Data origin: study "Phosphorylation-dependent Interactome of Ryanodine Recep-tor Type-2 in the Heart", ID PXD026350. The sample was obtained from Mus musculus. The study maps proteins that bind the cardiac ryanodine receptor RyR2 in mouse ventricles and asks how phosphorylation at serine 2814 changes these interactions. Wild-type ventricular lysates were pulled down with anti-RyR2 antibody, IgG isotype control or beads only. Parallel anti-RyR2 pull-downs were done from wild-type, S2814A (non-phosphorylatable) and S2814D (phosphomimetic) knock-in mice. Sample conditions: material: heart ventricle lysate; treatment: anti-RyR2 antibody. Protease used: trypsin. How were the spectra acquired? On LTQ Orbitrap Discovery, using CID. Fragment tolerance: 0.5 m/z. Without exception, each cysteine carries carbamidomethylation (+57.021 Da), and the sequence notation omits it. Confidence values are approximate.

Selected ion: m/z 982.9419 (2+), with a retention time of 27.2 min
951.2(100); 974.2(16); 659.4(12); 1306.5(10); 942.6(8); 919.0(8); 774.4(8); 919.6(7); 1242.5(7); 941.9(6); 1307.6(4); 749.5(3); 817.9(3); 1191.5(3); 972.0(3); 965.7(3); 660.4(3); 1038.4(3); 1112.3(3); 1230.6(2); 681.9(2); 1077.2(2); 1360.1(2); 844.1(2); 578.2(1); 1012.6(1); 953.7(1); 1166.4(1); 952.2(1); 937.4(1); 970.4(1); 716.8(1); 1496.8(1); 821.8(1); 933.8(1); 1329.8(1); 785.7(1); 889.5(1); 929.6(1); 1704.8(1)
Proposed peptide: AIM(ox)HHEGHM(ox)DDGLNLSR
Estimated confidence: secure
Elemental formula: C79H125N27O28S2
Mass error: +3.2 ppm
Bond coverage: 3 of 16
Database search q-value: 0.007
Species: Mus musculus
Neutral mass: 1963.869 Da
Order taken from the database: A1-E6, G7-D10, G12-R17
Peak labels:
659.4,y6
660.4,y6 13C
974.2,precursor-18^2
1191.5,b10
1230.6,y11
1306.5,b11
1307.6,b11 13C